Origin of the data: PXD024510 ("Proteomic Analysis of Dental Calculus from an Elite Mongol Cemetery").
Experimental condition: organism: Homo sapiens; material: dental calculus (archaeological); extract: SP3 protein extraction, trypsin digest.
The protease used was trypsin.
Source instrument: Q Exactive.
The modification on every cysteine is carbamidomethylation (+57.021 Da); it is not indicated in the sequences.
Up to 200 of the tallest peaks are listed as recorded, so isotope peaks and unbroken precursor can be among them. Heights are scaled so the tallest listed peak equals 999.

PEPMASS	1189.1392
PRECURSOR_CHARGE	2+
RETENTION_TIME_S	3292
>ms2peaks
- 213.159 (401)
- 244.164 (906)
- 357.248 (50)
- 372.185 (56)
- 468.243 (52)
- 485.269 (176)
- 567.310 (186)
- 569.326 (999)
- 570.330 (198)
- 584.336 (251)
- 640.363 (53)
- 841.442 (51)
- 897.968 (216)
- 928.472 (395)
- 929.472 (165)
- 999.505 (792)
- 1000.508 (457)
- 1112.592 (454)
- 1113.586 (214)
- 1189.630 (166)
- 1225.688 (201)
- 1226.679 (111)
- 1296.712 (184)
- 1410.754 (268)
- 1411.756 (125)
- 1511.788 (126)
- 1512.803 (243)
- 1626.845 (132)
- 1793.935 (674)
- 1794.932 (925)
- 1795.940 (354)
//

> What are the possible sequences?
VLVTGNPANTNALIASSNAPDIPK (prob. 99%)

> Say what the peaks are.
244.164 y(2), 357.248 y(3), 569.326 y(5), 640.363 y(6), 841.442 y(8), 928.472 y(9), 999.505 y(10), 1112.592 y(11), 1296.712 y(13), 1410.754 y(14), 1511.788 y(15), 1793.935 y(18), 213.159 b(2), 584.336 b(6), 567.310 b(6)-NH3, 372.185 VTGN internal, 570.330 y(5) M+1, 929.472 y(9) M+1, 1000.508 y(10) M+1, 1113.586 y(11) M+1, 1411.756 y(14) M+1, 1794.932 y(18) M+1, 1795.940 y(18) M+2

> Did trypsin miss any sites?
Missed sites: 0.